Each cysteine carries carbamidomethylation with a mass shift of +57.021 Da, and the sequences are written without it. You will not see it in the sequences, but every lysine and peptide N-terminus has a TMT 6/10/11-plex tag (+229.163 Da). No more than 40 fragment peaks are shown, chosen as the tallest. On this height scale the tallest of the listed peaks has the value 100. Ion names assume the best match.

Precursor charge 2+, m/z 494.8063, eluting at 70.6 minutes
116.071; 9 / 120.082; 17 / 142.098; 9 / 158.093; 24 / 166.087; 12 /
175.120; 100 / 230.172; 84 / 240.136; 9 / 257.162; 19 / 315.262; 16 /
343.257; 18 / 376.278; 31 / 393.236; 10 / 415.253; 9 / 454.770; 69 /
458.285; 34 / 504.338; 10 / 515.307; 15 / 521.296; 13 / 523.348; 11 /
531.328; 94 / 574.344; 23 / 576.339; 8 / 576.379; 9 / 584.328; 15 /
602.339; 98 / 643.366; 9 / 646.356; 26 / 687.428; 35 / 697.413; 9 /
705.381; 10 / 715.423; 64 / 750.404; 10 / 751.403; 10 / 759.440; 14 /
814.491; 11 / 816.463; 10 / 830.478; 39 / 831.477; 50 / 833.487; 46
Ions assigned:
* 175.120 = y1 +R
* 531.328 = y5
* 646.356 = y6 +D
* 343.257 = b1 +I
* 458.285 = b2 +D
* 515.307 = b3 +G
* 602.339 = b4 +S
* 715.423 = b5 +L
* 814.491 = b6 +V
* 158.093 = y1-NH3
* 257.162 = y2-NH3
* 584.328 = b4-H2O
* 697.413 = b5-H2O
* 315.262 = a1
* 574.344 = a4
* 687.428 = a5
* 230.172 = whole tag
Potential peptides:
1) IDGSLVR, probability 60%
2) LDGSLVR, probability 35%
The sequence fits with Ile and with Leu.
Observed mass: 987.598 Da

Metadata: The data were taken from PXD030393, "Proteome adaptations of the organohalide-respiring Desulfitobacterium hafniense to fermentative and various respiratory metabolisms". Material from Desulfitobacterium hafniense DCB-2 was analysed. Sample conditions: strain: DCB-2; material: cells; extract: OFF-Gel peptide fraction; fraction: 07. The digesting enzyme was trypsin. Which instrument and fragmentation? Orbitrap Fusion Lumos and HCD.